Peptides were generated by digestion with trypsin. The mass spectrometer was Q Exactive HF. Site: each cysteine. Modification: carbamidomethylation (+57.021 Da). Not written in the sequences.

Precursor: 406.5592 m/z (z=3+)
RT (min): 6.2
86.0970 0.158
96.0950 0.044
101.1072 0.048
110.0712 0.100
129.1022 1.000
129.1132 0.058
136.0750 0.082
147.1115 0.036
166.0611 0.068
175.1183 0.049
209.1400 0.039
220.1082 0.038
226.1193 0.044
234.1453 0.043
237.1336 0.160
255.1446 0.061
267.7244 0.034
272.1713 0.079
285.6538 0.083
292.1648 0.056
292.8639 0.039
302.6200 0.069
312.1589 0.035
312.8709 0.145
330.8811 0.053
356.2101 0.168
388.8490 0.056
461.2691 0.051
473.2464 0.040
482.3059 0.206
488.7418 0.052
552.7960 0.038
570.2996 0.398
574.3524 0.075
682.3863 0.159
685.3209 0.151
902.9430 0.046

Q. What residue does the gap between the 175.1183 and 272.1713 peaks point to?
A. The difference is 97.0530, which corresponds to proline (P), residue mass 97.0528.

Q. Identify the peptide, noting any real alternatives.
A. LKYKDPNSPR (confidence 0.99)

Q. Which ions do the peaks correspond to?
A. 86.0970 = imm. L/I | 101.1072 = imm. K | 129.1132 = imm. R | 136.0750 = imm. Y | 175.1183 = y1 | 255.1446 = y2-NH3 | 272.1713 = y2 | 285.6538 = y5 2+ | 473.2464 = y4 | 488.7418 = y8 2+ | 552.7960 = y9 2+ | 570.2996 = y5 | 685.3209 = y6